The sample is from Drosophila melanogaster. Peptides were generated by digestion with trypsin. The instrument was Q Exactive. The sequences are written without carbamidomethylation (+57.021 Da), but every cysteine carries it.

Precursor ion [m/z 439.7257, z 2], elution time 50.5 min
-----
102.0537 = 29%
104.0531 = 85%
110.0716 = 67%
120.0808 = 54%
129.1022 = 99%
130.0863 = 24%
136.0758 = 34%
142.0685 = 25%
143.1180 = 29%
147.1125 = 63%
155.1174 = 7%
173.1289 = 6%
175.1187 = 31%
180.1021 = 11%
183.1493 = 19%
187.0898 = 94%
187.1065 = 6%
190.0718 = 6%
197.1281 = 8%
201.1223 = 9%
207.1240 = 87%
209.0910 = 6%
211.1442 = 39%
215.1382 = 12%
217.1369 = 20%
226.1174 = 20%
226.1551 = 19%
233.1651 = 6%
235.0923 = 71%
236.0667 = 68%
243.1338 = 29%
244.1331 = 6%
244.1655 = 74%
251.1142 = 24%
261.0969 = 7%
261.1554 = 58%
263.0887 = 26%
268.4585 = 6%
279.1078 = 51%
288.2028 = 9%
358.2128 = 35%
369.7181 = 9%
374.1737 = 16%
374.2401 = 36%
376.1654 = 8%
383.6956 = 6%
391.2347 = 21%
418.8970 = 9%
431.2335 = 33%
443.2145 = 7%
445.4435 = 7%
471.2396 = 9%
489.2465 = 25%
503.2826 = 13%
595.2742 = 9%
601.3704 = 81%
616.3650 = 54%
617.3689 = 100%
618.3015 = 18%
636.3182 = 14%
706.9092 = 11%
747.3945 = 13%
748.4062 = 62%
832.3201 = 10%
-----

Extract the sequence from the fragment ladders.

Charge 2+ and m/z 439.7257 put the neutral mass of the precursor at 877.437 Da.

y series, read from the C-terminus, beginning at water plus a proton (19.018):
y1 147.1125: +128.0947 = K
y2 261.1554: +114.0429 = N
y3 374.2401: +113.0847 = L/I
y4 503.2826: +129.0425 = E
y5 616.3650: +113.0824 = L/I
y6 747.3945: +131.0295 = M
End of the y ladder to MH+: 131.05 = M

The b-ion series, read from the N-terminus, with a start of 1.007 (one proton):
b2 263.0887: +262.0814 = tentatively D + F, or D + M(+15.99), or M + M, order unknown
b3 376.1654: +113.0767 = L/I
b5 618.3015: +242.1361 = tentatively E + L/I, or K + N, order unknown
Subtracting water and the last b ion from MH+: 242.13 = tentatively E + L/I, or K + N, order unknown

With a calculated mass of 877.440 Da, MMLEINK is the matched peptide. Telling L from I takes more than these masses.

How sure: 99%
Ions assigned: immonium E 102.0537, immonium M 104.0531, y1-H2O 129.1022, y1-NH3 130.0863, y1 147.1125, a2 235.0923, y2-NH3 244.1331, y2 261.1554, b2 263.0887, int. MLE 374.1737, y3 374.2401, b3 376.1654, y4 503.2826, y5 616.3650, b5 618.3015, y6 747.3945